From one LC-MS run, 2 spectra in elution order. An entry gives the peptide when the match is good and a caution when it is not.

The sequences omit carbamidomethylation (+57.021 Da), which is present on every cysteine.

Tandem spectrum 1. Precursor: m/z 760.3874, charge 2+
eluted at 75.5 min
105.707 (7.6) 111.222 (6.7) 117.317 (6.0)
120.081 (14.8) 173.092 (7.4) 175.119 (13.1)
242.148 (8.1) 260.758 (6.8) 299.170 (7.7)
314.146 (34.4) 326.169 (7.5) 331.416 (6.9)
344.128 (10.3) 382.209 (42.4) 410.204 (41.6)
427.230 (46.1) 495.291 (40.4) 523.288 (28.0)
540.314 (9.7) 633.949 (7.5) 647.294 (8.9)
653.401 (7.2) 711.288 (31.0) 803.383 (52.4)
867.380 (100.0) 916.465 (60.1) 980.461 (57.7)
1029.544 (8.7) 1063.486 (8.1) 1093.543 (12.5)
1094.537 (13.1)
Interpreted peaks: y1 = 175.119, y6 = 711.288, y8 = 867.380, y9 = 980.461, y10 = 1093.543, b3 = 242.148, b5 = 427.230, b6 = 540.314, b7 = 653.401, y6-CH4SO = 647.294, y8-CH4SO = 803.383, y9-CH4SO = 916.465, y10-CH4SO = 1029.544, b5-NH3 = 410.204, b6-NH3 = 523.288, internal NAI = 299.170, internal GANA = 314.146, y10 iso1 = 1094.537
Best candidate: LGANAILGVSM(ox)ACAR - 90%

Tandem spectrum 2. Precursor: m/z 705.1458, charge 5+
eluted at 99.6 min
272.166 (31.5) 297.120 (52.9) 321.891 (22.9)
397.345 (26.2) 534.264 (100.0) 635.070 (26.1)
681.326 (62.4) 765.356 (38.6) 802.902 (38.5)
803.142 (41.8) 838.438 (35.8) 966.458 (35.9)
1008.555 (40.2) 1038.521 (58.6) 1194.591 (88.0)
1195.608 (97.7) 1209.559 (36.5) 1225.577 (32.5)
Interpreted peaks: y5 = 534.264, y6 = 681.326, y9 = 966.458, y11 = 1194.591, y18²⁺ = 1038.521, b3-H2O = 297.120
Best candidate: EANPNDEVVHIDLYKENIPHIDADVFSGWGK - 60%

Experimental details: Organisms in this study: Escherichia coli and Bacillus subtilis subsp. subtilis 6051-HGW. The proteins underwent trypsin digestion. Setup: Q Exactive Plus, HCD.